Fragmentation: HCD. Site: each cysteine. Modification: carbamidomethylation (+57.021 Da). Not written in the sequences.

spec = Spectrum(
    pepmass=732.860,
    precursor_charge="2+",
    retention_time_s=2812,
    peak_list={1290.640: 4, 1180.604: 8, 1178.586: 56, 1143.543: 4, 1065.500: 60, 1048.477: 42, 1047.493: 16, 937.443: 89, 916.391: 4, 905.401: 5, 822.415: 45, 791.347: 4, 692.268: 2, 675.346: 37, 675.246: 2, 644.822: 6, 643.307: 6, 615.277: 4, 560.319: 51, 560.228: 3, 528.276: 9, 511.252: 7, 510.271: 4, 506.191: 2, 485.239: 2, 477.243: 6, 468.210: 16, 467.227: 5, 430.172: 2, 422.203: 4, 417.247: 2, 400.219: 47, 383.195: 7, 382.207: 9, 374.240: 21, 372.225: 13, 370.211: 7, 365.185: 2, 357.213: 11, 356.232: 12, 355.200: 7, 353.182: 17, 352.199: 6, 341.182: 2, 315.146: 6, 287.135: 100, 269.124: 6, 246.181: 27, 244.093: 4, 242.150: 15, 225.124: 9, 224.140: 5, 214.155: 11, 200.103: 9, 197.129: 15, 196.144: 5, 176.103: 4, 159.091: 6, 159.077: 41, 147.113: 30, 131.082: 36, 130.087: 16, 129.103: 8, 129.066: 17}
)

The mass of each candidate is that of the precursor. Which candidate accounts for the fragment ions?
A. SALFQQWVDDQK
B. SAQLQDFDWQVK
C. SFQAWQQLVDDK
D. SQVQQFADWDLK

Best fit: B
The b and y ions that match come to 3 for A, 15 for B, 1 for C and 1 for D.

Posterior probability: 0.99
Annotation: b3 287.135 | y7 937.443 | y8 1065.500 | y9 1178.586 | y4 560.319 | b4 400.219 | y6 822.415 | y8-17 1048.477 | b2 159.077 | y5 675.346 | a2 131.082 | y1 147.113 | y2 246.181 | y3 374.240 | y1-17 130.087 | y8-18 1047.493 | internal-QL 242.150 | a4 372.225 | y3-18 356.232 | internal-QL-28 214.155 | y3-17 357.213 | b5 528.276 | internal-AQ 200.103 | b4-18 382.207 | y1-18 129.103 | b5-17 511.252 | b4-17 383.195 | internal-QLQ 370.211 | y10-18^2+ 644.822 | imm W 159.091 | b3-18 269.124 | internal-WQ 315.146 | b6 643.307 | b8 905.401 | internal-QD 244.093 | b5-18 510.271 | internal-QLQD 485.239 | internal-DWQ 430.172 | internal-QDFD 506.191